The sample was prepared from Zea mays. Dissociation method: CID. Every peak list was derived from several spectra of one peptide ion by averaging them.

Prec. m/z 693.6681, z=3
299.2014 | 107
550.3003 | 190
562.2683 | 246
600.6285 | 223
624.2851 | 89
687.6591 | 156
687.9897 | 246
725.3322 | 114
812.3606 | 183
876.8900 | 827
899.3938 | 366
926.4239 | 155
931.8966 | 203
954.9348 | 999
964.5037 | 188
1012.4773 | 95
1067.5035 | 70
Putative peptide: GLGVGC(+57.02)IHSWLSSYQMQR (90%)
Calculated monoisotopic mass: 2077.9826 Da
Matched intensity: 78%
Order not fixed by the main ion series: G1-L2, G5-W10, Q15-R18
Fragment matches: 562.2683 y_4, 725.3322 y_5, 812.3606 y_6, 899.3938 y_7, 1012.4773 y_8, 876.8900 y_14(2+), 926.4239 y_15(2+), 954.9348 y_16(2+), 1067.5035 b_10, 687.6591 precursor-18(3+), 687.9897 precursor-17(3+)